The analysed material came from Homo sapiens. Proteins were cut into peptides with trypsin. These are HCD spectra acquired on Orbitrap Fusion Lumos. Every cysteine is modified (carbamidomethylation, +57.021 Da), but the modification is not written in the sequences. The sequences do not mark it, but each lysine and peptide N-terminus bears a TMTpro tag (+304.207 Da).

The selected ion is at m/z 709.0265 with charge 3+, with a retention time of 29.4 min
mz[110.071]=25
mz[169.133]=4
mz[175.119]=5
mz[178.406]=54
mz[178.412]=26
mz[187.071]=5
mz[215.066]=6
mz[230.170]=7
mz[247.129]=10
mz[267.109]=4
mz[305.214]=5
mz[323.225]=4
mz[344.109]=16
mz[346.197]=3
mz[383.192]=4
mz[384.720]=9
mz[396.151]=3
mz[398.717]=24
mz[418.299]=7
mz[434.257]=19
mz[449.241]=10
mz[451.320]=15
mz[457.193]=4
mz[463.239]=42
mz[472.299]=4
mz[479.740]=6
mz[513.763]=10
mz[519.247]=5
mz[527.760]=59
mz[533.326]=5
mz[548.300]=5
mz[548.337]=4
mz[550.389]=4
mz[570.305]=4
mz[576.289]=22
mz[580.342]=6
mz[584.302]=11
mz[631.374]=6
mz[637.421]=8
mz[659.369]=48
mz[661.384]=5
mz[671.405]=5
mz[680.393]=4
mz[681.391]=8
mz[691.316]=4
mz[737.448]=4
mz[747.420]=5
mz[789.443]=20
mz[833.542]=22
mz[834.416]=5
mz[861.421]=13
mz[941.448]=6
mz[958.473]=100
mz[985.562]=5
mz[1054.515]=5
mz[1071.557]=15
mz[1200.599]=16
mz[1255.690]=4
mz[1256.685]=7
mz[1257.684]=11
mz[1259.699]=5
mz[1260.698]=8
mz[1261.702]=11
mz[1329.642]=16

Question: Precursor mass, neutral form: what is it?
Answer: Computed: 2124.058 Da. Method: (m/z − 1.00728) × 3.

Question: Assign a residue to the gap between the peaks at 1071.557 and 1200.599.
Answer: Measured gap 129.042 versus residue mass 129.043: a match to glutamate (E).

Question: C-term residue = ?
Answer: The residue is arginine (R).

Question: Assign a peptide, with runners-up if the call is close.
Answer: EPQHEELPGLDSQWR
ID confidence: 99%

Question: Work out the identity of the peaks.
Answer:
Imm-H 110.07
y_1 175.12
internal HE 267.11
cleaved tag 305.21
internal PGLD 383.19
internal HEE 396.15
b_4^2 398.72
b_1 434.26
b_5^2 463.24
y_8^2 479.74
b_6-NH3^2 519.25
b_6^2 527.76
y_4 576.29
b_7^2 584.30
a_3 631.37
b_3 659.37
y_5 691.32
y_7 861.42
y_8-NH3 941.45
y_8 958.47
b_6 1054.52
y_9 1071.56
y_10 1200.60
y_11 1329.64

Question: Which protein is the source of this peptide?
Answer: Ubiquitin carboxyl-terminal hydrolase 11 (USP11, P51784), residues 69 to 83.

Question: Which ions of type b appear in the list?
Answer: b1, b3, b4, b5, b6 and b7.

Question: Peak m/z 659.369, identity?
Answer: m/z 659.369 is due to b_3, that is, the first 3 residues (EPQ), charge 1+.

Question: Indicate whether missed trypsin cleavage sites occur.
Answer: There are none.